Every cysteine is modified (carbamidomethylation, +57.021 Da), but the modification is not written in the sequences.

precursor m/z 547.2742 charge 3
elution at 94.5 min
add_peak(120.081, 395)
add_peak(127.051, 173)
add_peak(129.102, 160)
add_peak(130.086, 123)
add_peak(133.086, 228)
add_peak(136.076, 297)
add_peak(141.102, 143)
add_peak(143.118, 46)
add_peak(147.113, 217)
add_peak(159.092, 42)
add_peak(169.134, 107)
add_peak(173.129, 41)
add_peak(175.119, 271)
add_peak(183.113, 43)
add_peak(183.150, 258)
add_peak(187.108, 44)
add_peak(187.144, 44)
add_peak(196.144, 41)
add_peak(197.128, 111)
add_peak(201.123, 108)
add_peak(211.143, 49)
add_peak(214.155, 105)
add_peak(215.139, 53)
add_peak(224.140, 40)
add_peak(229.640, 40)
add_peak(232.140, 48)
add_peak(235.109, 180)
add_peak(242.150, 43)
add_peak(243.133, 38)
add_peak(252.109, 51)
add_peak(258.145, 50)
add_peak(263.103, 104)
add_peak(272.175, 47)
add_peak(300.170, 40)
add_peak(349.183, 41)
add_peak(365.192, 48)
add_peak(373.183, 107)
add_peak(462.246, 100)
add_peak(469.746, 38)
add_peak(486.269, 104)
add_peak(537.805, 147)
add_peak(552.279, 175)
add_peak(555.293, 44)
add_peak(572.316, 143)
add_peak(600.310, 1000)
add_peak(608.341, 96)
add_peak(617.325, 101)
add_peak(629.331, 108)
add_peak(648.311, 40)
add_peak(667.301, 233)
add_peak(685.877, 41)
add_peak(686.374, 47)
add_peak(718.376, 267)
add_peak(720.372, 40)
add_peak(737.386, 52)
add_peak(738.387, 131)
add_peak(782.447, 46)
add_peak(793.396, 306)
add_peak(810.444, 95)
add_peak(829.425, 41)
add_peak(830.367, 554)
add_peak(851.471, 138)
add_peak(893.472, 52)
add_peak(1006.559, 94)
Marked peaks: b5 = 600.31, y6 = 830.37, Imm-F = 120.08, Imm-Y = 136.08, y1 = 175.12, y5 = 667.30, y4 = 552.28, a5 = 572.32, b3 = 373.18, b4 = 486.27, b7 = 810.44, a7 = 782.45, b6++ = 349.18
Assignment: RDTINPLYDETFR
Match confidence: 99%
Modified residues: none | Theoretical neutral mass: 1638.8002 Da | Mass error: +0.4 ppm | Share of listed intensity explained: 42% | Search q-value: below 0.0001 | From protein: Synaptotagmin-like protein 4 (Sytl4, Q9R0Q1) | Protein positions: 419-431 | Protein's organism: Mus musculus | Observed mass: 1638.801 Da | Order not shown by the fragments: R1-T3, E10-F12

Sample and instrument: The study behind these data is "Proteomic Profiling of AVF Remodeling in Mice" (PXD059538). Origin (species): Mus musculus. Conditions of this sample: material: inferior vena cava tissue; time: postoperative day 7. Proteolysis was carried out with trypsin. Instrument: Q Exactive HF.